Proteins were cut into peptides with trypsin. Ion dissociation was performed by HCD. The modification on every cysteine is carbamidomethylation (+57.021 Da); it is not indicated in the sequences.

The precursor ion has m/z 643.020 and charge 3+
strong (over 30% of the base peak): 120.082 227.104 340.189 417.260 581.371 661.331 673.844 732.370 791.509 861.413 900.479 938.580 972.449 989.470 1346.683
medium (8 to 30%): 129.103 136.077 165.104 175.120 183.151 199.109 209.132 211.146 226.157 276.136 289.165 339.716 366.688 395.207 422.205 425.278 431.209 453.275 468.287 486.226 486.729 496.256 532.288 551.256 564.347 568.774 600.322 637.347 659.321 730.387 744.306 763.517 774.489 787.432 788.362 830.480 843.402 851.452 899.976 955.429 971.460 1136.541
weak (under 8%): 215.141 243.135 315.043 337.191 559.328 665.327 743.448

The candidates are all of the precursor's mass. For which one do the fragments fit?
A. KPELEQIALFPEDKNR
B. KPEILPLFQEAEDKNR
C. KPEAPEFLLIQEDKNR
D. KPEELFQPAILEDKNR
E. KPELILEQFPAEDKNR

KPEILPLFQEAEDKNR (B). Looking at matched b and y ions, we get 11 for A, 24 for B, 9 for C, 9 for D and 16 for E.

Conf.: 0.99
Marked peaks:
m/z 175.120: y1
m/z 289.165: y2
m/z 417.260: y3
m/z 209.132: y3 2+
m/z 532.288: y4
m/z 661.331: y5
m/z 732.370: y6
m/z 366.688: y6 2+
m/z 861.413: y7
m/z 431.209: y7 2+
m/z 989.470: y8
m/z 1136.541: y9
m/z 568.774: y9 2+
m/z 1346.683: y11
m/z 673.844: y11 2+
m/z 730.387: y12 2+
m/z 851.452: y14 2+
m/z 899.976: y15 2+
m/z 600.322: y15 3+
m/z 226.157: b2
m/z 468.287: b4
m/z 581.371: b5
m/z 339.716: b6 2+
m/z 791.509: b7
m/z 938.580: b8
m/z 843.402: y7-H2O
m/z 422.205: y7-H2O 2+
m/z 971.460: y8-H2O
m/z 972.449: y8-NH3
m/z 486.729: y8-NH3 2+
m/z 665.327: y11-NH3 2+
m/z 337.191: b3-H2O
m/z 564.347: b5-NH3
m/z 774.489: b7-NH3
m/z 763.517: a7
m/z 637.347: precursor-NH3 3+
m/z 183.151: int. LP-CO
m/z 199.109: int. PE-CO
m/z 211.146: int. LP
m/z 215.141: int. EI-CO
m/z 227.104: int. PE
m/z 243.135: int. EI
m/z 276.136: int. FQ
m/z 340.189: int. PEI
m/z 453.275: int. PEIL
m/z 120.082: F immonium
m/z 900.479: y15 2+ M+1